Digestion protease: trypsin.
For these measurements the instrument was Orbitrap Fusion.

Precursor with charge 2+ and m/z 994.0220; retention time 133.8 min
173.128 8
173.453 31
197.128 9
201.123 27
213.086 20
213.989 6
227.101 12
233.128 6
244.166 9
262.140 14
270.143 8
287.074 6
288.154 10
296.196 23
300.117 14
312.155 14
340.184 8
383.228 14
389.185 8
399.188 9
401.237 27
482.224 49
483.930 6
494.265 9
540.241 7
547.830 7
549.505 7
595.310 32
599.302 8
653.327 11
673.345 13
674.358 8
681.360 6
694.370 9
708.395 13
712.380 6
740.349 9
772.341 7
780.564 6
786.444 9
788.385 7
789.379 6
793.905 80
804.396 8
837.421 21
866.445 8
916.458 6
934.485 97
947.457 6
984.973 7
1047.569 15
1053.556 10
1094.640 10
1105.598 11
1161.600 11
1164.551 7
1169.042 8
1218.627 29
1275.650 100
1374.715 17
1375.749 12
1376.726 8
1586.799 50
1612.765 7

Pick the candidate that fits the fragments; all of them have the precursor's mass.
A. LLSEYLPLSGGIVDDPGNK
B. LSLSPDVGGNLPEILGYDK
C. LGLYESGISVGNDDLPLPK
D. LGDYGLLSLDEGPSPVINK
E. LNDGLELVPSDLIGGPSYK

Answer B: LSLSPDVGGNLPEILGYDK. Matched b and y ions per candidate: 1 for A, 17 for B, 1 for C, 0 for D and 1 for E.

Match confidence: very high
Assigned peaks: a2 173.128 | b2 201.123 | int PD 213.086 | int PE 227.101 | y2 262.140 | int SLS-18 270.143 | int SLS 288.154 | b3-18 296.196 | int SPD 300.117 | int PDV 312.155 | int LPE 340.184 | b4-18 383.228 | int SPDV 399.188 | b4 401.237 | y4 482.224 | int PDVGGN 540.241 | y5 595.310 | b7-18 694.370 | y6 708.395 | b7 712.380 | y15^2 793.905 | y7 837.421 | y8 934.485 | y9 1047.569 | b11 1053.556 | y10 1161.600 | y11 1218.627 | y12 1275.650 | y13 1374.715 | y15 1586.799